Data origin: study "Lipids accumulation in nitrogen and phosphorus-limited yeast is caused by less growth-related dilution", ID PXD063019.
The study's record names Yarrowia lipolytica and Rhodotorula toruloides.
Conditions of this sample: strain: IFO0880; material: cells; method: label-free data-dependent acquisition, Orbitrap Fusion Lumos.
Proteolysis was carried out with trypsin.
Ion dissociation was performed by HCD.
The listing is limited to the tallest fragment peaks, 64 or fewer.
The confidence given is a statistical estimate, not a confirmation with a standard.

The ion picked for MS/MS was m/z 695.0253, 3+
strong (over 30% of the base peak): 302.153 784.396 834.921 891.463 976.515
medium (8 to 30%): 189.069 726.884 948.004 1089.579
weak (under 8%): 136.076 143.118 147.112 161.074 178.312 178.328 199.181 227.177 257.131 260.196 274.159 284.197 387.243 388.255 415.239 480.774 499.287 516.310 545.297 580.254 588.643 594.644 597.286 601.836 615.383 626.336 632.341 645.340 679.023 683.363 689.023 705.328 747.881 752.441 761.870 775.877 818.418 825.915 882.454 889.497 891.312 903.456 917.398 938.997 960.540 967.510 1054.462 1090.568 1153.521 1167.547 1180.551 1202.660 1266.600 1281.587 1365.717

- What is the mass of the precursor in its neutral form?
  2082.054 Da, from (m/z − 1.00728) × 3.

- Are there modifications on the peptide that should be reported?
  No reportable modification.

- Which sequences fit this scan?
  MGLLTDSYLEAHHVQQLK (secure, 99%)

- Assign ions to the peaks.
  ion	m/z
y1	147.112
y2	260.196
y3	388.255
y4	516.310
y5	615.383
y6	752.441
y7	889.497
y8	960.540
y8++	480.774
y9	1089.579
y9++	545.297
y10	1202.660
y10++	601.836
y11	1365.717
y11++	683.363
y12++	726.884
y14++	834.921
y15++	891.463
y15+++	594.644
y16++	948.004
y16+++	632.341
y17++	976.515
b2	189.069
b3	302.153
b4	415.239
y4-NH3	499.287
y13-NH3++	775.877
y14-H2O++	825.915
y15-H2O++	882.454
y16-H2O++	938.997
y17-H2O++	967.510
a2	161.074
a3	274.159
a4	387.243
prec-H2O+++	689.023
internal-LL-CO	199.181
internal-LL	227.177
internal-GLL	284.197
imm(Y)	136.076